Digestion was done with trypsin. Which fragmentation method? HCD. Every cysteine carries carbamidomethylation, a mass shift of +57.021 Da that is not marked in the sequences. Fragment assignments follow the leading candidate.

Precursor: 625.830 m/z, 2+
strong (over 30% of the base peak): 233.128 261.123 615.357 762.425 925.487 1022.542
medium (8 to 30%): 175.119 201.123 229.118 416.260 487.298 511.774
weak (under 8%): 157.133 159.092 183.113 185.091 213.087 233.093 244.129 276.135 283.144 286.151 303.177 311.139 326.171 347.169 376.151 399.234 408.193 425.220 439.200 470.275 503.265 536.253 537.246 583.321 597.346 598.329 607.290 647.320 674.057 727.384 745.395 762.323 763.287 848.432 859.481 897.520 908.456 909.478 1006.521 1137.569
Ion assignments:
- 762.43: y6
- 233.13: internal-PY-CO
- 925.49: y7
- 615.36: y5
- 1022.54: y8
- 261.12: internal-PY
- 511.77: y8^2
- 487.30: y4
- 175.12: y1
- 416.26: y3
- 201.12: a2
- 229.12: b2
- 408.19: internal-PYF
- 598.33: y5-NH3
- 303.18: y2
- 283.14: internal-YF-CO
- 607.29: internal-PYFQA
- 286.15: y2-NH3
- 213.09: internal-DP
- 376.15: internal-DPY
- 276.14: internal-FQ
- 326.17: b3
- 536.25: internal-PYFQ
- 347.17: internal-FQA
- 908.46: y7-NH3
- 745.40: y6-NH3
- 470.28: y4-NH3
- 185.09: internal-DP-CO
- 1137.57: y9
- 311.14: internal-YF
- 399.23: y3-NH3
- 503.27: y8-NH3^2
- 439.20: internal-YFQ
Top hit: LDPYFQALQR (prob. 99%)
Explained intensity: 94% | Bond coverage: 9 of 9 | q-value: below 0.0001 | From protein: Cytochrome C biogenesis protein (B9G79_10845, A0A1Z3N992) | Neutral mass: 1249.645 Da | Residues the ladder does not order: none